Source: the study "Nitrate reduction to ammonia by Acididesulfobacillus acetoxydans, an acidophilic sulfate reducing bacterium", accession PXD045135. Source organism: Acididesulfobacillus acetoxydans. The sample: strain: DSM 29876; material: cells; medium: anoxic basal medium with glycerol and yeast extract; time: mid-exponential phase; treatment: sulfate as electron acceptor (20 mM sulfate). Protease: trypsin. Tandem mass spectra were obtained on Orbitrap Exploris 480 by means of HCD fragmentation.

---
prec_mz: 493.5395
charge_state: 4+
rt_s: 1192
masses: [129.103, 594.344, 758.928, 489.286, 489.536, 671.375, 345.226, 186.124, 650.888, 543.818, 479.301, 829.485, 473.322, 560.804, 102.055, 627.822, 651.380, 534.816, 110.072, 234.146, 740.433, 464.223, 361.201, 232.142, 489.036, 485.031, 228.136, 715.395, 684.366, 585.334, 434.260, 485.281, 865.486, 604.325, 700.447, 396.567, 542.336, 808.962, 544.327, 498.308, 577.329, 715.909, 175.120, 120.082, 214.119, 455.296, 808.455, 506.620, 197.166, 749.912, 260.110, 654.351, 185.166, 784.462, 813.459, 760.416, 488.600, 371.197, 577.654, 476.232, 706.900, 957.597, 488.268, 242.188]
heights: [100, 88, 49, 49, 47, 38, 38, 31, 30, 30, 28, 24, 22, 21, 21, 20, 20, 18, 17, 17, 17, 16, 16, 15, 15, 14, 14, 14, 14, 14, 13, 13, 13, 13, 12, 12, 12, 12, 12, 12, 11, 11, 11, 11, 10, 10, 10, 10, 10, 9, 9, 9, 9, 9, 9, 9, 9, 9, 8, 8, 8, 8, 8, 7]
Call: KINVSELTEKENLKLGR
Posterior probability: 0.99
Modifications: none; Elemental formula: C85H151N25O28; Theoretical neutral mass: 1970.1160 Da; Backbone bonds with an ion: 14 of 16; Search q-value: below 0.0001; Taxon: Acididesulfobacillus acetoxydans; Observed mass: 1970.129 Da; Stretches of unproven order: K1-I2, N12-L13
Peak labels: y(10)++ at 594.344, y(13)++ at 758.928, parent-NH3++++ at 489.286, parent-NH3++++ isotope at 489.536, b(6) at 671.375, y(3) at 345.226, NV-CO internal at 186.124, y(11)++ at 650.888, y(9)++ at 543.818, y(8)++ at 479.301, y(7) at 829.485, y(4) at 473.322, immonium E at 102.055, b(11)-NH3++ at 627.822, y(9)-H2O++ at 534.816, y(2) at 232.142, parent-H2O++++ at 489.036, IN internal at 228.136, y(12)++ at 715.395, b(12)-H2O++ at 684.366, y(10)-H2O++ at 585.334, y(11)+++ at 434.260, y(15)++ at 865.486, y(6) at 700.447, y(10)+++ at 396.567, b(5) at 542.336, y(14)++ isotope at 808.962, y(15)+++ at 577.329, y(1) at 175.120, NV internal at 214.119, b(4) at 455.296, y(14)++ at 808.455, b(13)++ at 749.912, b(6)-NH3 at 654.351, b(7) at 784.462, y(12)-NH3++ at 706.900, y(8) at 957.597, b(2) at 242.188